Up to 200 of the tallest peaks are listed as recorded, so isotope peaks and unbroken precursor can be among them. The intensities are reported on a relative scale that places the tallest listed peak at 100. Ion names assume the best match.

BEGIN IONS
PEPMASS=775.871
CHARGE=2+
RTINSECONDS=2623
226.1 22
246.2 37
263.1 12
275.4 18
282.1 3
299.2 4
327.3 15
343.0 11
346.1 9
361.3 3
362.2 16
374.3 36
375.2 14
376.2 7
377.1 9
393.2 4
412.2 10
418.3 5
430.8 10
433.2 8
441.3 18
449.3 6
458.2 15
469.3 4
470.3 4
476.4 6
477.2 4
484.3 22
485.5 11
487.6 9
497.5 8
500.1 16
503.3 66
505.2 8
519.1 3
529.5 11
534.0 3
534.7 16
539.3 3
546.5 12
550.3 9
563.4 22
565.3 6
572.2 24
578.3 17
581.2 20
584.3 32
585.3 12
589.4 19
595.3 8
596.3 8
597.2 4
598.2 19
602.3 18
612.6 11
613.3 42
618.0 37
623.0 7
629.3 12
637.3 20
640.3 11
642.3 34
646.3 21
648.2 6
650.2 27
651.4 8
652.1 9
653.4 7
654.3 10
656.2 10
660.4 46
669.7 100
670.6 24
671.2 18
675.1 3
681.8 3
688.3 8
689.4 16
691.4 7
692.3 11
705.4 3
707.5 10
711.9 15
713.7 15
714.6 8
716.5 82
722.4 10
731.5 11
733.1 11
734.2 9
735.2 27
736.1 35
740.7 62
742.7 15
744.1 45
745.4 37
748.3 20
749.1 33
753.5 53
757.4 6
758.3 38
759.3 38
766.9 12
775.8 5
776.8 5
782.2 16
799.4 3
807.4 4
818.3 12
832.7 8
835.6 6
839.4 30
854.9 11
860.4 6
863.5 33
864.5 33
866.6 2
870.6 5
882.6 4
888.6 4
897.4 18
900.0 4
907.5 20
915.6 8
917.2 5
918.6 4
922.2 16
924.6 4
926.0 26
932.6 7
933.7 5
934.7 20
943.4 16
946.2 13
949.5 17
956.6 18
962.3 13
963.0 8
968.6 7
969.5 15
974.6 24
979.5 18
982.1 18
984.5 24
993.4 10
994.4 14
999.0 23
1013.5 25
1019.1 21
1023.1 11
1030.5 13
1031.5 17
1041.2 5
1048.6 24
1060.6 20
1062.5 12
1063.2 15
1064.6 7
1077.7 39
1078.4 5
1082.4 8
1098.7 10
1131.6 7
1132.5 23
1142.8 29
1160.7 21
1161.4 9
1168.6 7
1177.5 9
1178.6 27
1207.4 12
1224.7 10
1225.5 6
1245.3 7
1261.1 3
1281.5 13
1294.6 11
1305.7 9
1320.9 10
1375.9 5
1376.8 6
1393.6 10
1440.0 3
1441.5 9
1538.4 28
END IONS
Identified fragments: y_2+ (246.2) | y_3+ (374.3) | y_4+ (503.3) | y_5+ (602.3) | y_6+ (716.5) | y_7+ (863.5) | y_9+ (1077.7) | y_10+ (1224.7) | y_11++ (669.7) | b_4+ (327.3) | b_6+ (589.4) | b_7+ (688.3) | b_8+ (835.6) | b_9+ (949.5) | b_10+ (1048.6) | b_11+ (1177.5) | b_12+ (1305.7) | b_13+ (1376.8) | b_9-NH3+ (932.6) | b_10-H2O+ (1030.5) | b_10-NH3+ (1031.5) | a_4+ (299.2) | precursor-H2O++ (766.9) | b_9-NH3+ M+1 (933.7)
Proposed peptides:
- GGVIM(+15.99)DVM(+15.99)NVEQAR - 99%
Elemental formula: C62H107N19O23S2
Explained intensity: 20%
Bonds covered: 11 of 13
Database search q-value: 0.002
Protein match: pyridoxal 5'-phosphate synthase (glutamine hydrolyzing) (HDF16_004210, A0A7W7ZGG9)
Residues: 27-40

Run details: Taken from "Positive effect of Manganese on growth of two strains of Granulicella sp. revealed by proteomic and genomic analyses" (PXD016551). Taxonomy: Granulicella sp. The digesting enzyme was trypsin. The spectra come from LTQ Orbitrap Velos, and fragmentation was by CID. Fragments were measured at unit resolution, so match them within 0.5 m/z.